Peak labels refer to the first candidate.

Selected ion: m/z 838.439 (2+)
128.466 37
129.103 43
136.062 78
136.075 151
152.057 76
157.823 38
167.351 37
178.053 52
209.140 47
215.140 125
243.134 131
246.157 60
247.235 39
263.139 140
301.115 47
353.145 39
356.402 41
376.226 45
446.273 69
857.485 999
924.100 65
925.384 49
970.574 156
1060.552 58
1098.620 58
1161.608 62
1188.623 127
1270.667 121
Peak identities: 246.157 y2 +AR, 446.273 y4 +SI, 857.485 y8, 970.574 y9 +L, 1098.620 y10 +Q, 1270.667 y12 +GD, 243.134 b2 +LE, 215.140 a2, 301.115 int. GDQ, 136.075 immonium Y
Peptide: LEYGDQLPSNLSIAR
Probability correct: 99%
Other contenders: nothing close
Elemental formula: C73H118N20O25; Cleavages seen: 7 of 14; Measured neutral mass: 1674.863 Da; Residues whose order the peaks leave open: L1-E2, G4-D5, P8-L11, S12-I13, A14-R15

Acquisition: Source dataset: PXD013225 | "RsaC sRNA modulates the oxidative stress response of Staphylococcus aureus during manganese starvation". Derived from Staphylococcus aureus. Cytoplasmic protein extracts from cells grown 6 h, trypsin digestion, label-free spectral count nanoLC-MS/MS (TripleTOF 5600 or Q Exactive), in triplicate. Sample details: material: cytoplasmic proteins; method: label-free nanoLC-MS/MS. Protein digestion was performed with trypsin.